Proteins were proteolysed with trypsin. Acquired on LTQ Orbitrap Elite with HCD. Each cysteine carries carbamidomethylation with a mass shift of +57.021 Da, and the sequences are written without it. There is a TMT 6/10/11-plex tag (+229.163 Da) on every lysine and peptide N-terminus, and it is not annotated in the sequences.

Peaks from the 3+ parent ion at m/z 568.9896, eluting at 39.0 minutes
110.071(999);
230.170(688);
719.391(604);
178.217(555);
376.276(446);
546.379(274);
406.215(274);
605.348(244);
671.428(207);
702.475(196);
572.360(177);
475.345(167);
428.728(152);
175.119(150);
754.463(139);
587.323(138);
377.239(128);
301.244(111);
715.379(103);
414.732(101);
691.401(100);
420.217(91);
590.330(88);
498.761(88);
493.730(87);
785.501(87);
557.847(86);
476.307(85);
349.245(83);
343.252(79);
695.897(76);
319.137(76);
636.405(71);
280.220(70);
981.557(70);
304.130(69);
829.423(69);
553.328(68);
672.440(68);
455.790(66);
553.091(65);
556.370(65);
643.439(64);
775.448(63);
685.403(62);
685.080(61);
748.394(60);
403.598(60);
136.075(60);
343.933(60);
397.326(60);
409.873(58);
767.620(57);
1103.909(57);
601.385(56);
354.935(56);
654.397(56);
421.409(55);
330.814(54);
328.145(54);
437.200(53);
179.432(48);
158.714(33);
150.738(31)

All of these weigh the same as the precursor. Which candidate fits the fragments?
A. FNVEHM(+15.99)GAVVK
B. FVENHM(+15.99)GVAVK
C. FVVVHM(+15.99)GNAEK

B, sequence FVENHM(+15.99)GVAVK. Ion matches (b and y): 6 for A, 9 for B and 3 for C.

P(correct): 0.99
Peak labels:
m/z 110.071: imm H
m/z 230.170: cleaved tag
m/z 719.391: b_4
m/z 376.276: y_1
m/z 546.379: y_3
m/z 605.348: b_3
m/z 702.475: y_5
m/z 475.345: y_2
m/z 428.728: b_5^2
m/z 377.239: b_1
m/z 691.401: a_4
m/z 420.217: b_5-NH3^2
m/z 493.730: b_6-NH3^2
m/z 476.307: b_2
m/z 349.245: a_1
m/z 304.130: internal M(+15.99)GV